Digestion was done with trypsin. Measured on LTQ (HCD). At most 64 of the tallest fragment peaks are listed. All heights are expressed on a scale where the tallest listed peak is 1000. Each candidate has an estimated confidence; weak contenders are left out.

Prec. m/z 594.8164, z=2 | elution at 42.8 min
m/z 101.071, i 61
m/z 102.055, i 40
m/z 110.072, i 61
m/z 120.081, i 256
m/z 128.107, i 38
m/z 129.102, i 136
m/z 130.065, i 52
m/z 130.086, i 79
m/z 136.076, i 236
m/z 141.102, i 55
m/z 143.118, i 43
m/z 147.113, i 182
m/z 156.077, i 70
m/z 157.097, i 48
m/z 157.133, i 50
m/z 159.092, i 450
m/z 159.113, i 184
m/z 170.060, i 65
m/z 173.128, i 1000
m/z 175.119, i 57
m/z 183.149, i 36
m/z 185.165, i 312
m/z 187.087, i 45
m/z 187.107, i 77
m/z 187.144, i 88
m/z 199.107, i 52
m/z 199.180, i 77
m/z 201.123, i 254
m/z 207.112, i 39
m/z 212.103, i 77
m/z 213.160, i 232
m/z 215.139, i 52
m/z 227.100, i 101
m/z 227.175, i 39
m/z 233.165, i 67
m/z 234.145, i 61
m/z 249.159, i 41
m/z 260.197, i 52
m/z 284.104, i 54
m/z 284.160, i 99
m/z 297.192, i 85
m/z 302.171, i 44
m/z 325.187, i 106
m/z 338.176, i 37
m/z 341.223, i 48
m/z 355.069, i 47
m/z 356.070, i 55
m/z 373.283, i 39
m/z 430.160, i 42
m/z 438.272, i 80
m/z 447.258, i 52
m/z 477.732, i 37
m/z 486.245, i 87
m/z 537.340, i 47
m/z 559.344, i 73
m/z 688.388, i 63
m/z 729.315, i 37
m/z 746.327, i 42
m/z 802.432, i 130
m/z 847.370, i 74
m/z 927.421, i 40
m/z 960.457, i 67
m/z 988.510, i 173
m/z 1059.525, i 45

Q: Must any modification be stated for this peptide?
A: No, none.

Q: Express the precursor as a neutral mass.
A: 1187.618 Da [(m/z − 1.00728) × 2].

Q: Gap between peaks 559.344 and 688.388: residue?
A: The distance between the peaks is 129.044, which fits the residue mass of glutamate (E), 129.043.

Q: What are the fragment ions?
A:
ion	m/z
a2+	173.128
W immonium	159.092
b2+	201.123
y1+	147.113
y8+	988.510
y1-H2O+	129.102
y7+	802.432
y8-NH3++	486.245
y1-NH3+	130.086
y5+	559.344
y6+	688.388
y2+	260.197
int. NEAD	430.160
E immonium	102.055
y3+	373.283

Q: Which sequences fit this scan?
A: SIWNEADIIK
P(correct): 99%

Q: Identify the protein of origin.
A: Probable fructokinase-5 (At4g10260, O82616), residues 187 to 196 (other genes whose proteins hold it: 1).